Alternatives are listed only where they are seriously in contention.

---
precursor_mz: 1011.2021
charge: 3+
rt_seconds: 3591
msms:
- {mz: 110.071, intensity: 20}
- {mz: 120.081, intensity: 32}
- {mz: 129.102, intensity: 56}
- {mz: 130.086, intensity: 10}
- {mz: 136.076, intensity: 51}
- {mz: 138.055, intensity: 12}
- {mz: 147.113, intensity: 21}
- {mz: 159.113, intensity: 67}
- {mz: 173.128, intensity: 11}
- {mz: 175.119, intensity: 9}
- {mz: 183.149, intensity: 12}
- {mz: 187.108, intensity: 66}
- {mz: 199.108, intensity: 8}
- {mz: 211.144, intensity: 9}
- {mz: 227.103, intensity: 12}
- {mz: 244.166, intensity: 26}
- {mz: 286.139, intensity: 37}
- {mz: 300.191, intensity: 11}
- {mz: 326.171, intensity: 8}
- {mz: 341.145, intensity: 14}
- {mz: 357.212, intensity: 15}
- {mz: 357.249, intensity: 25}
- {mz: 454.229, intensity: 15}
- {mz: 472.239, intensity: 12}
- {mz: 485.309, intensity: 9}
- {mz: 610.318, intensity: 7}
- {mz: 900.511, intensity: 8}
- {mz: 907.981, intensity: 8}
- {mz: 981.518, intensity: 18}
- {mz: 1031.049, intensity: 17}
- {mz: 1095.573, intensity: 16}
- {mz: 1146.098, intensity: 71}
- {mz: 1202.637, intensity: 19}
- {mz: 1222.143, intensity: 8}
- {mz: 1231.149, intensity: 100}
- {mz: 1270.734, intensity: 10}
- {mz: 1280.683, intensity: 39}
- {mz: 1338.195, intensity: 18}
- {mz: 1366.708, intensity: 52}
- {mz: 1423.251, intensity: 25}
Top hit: SVLGDVGITEVFSDRADLSGITK(+57.02)EQPLK
Estimated probability: 60%
Other possibilities: SVLGDVGITEVFSDRADLSGITKE(+57.02)QPLK, 15%; none of these, 25%
These differ only in where the modification sits.
Peak labels under the best match: y1 (147.11), y3 (357.25), y4 (485.31), y7 (900.51), y11 (1270.73), y16++ (907.98), y17++ (981.52), y18++ (1031.05), y19++ (1095.57), y20++ (1146.10), y21++ (1202.64), y22++ (1231.15), y23++ (1280.68), y25++ (1366.71), y26++ (1423.25), b2 (187.11), b3 (300.19), b4 (357.21), b5 (472.24), y1-H2O (129.10), y1-NH3 (130.09), y22-H2O++ (1222.14), b5-H2O (454.23), b7-H2O (610.32), a2 (159.11), int(PL-CO) (183.15), int(PL) (211.14), int(LGD) (286.14), imm F (120.08)

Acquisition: Organisms in this study: Homo sapiens and Mycobacterium tuberculosis H37Rv. Proof-of-concept study testing whether pulmonary tuberculosis can be diagnosed from exhaled breath condensate (EBC) by detecting Mycobacterium tuberculosis lipids, lipoarabinomannan and proteins. Label-free proteomics compared individual EBCs from smear-positive adult TB patients and culture- or smear-positive children with healthy adults, healthy children and adults with bacterial pneumonia, and followed some children during anti-TB treatment. Sample conditions: material: exhaled breath condensate; extract: total protein, trypsin digest. Protein cleavage by trypsin. Mass spectrometer: Q Exactive HF-X.